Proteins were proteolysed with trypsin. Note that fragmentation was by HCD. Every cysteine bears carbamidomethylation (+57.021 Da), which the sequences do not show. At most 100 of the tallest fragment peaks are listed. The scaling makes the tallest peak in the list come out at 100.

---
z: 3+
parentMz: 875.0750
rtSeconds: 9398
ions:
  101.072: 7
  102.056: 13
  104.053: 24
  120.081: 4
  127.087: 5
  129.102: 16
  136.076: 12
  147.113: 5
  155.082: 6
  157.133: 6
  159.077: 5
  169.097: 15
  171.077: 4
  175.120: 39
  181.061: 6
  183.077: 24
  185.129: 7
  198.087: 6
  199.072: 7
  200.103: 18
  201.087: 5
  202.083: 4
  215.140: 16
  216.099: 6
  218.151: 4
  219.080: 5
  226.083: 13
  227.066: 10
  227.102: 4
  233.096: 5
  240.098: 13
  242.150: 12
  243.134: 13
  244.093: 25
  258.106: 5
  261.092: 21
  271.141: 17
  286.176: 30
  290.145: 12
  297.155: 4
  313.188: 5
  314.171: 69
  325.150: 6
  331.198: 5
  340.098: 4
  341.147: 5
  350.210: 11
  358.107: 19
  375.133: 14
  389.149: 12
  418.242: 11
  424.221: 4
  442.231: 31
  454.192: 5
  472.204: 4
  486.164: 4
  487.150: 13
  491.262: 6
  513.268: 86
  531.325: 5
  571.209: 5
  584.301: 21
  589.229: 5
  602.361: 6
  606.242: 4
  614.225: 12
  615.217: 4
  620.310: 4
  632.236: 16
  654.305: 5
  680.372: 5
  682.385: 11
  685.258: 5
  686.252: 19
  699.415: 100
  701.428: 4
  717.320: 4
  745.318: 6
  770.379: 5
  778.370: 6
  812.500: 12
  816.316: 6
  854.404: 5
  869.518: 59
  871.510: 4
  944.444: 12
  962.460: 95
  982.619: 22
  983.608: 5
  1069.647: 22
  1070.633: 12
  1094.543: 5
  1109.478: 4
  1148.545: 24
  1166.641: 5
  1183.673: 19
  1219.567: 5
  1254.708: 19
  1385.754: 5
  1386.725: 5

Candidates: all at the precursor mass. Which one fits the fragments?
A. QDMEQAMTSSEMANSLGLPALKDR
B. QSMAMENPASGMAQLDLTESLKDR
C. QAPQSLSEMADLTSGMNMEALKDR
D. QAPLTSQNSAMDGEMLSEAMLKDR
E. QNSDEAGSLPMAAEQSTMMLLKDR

A, QDMEQAMTSSEMANSLGLPALKDR. Compare the matched b and y ions: 17 for A, 5 for B, 7 for C, 6 for D and 4 for E.

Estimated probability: 0.99
Fragment ions: 101.072 is a1; 102.056 is immonium E; 104.053 is immonium M; 157.133 is int. AL-CO; 169.097 is int. PA; 175.120 is y1; 185.129 is int. AL; 200.103 is int. QA; 202.083 is int. NS; 216.099 is a2; 226.083 is b2-H2O; 227.066 is b2-NH3; 233.096 is int. MT; 240.098 is int. EQ-H2O; 244.093 is b2; 258.106 is int. EQ; 261.092 is int. ME; 290.145 is y2; 350.210 is y6++; 358.107 is b3-NH3; 375.133 is b3; 389.149 is int. MEQ; 418.242 is y3; 486.164 is b4-H2O; 487.150 is b4-NH3; 531.325 is y4; 602.361 is y5; 614.225 is b5-H2O; 615.217 is b5-NH3; 632.236 is b5; 682.385 is y6-NH3; 685.258 is b6-H2O; 686.252 is b6-NH3; 699.415 is y6; 812.500 is y7; 816.316 is b7-H2O; 869.518 is y8; 982.619 is y9; 1069.647 is y10; 1166.641 is y11-NH3; 1183.673 is y11; 1254.708 is y12; 1385.754 is y13